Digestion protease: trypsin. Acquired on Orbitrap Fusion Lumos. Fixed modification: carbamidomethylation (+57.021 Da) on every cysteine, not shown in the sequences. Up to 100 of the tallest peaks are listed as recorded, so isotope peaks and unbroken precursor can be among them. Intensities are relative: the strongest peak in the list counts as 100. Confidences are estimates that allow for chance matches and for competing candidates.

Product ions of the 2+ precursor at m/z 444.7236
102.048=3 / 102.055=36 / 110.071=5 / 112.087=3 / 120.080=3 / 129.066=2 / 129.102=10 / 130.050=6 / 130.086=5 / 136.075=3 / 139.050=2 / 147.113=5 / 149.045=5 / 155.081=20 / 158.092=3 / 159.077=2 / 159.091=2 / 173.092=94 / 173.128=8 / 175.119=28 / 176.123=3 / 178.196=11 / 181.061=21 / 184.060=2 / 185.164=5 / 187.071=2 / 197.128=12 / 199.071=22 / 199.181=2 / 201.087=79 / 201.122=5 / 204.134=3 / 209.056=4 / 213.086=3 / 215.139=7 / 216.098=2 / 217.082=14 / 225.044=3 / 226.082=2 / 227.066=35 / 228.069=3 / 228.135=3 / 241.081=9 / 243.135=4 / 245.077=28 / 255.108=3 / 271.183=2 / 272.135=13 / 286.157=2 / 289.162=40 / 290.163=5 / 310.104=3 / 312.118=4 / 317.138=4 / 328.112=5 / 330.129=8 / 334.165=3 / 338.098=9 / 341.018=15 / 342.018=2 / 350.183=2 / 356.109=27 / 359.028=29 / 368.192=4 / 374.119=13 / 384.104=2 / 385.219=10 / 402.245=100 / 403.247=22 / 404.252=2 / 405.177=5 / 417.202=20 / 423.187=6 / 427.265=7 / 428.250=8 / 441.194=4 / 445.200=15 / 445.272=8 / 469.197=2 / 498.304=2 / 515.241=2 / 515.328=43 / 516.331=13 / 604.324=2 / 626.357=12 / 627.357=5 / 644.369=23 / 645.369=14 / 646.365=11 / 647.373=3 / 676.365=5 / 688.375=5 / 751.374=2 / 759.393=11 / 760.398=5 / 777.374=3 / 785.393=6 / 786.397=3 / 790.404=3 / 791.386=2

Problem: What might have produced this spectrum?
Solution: EDEILNR
Reliability: firm, 99%
Next best: none

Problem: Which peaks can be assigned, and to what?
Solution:
- y1 +R, 175.12
- y2 +N, 289.16
- y3 +L, 402.25
- y4 +I, 515.33
- y5 +E, 644.37
- y6 +D, 759.39
- b2 +ED, 245.08
- b3 +E, 374.12
- y1-NH3, 158.09
- y2-NH3, 272.14
- y3-NH3, 385.22
- y4-NH3, 498.30
- y5-H2O, 626.36
- b2-H2O, 227.07
- b3-H2O, 356.11
- b4-H2O, 469.20
- a1, 102.06
- a2, 217.08
- EI-CO internal, 215.14
- LN internal, 228.14
- EI internal, 243.14
- immonium R-NH3, 112.09
- y1 iso1, 176.12
- b2-H2O iso1, 228.07
- y2 iso1, 290.16
- y3 iso1, 403.25
- y3 iso2, 404.25
- y4 iso1, 516.33
- y5-H2O iso1, 627.36
- y5 iso1, 645.37
- y6 iso1, 760.40

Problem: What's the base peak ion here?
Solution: m/z 402.245 = y3; the last 3 residues (LNR), charge 1+.

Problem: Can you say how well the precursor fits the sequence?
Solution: A theoretical m/z of 444.7247 puts the error at -2.5 ppm.

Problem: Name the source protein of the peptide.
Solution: Calnexin (CANX, P27824), residues 576 to 582.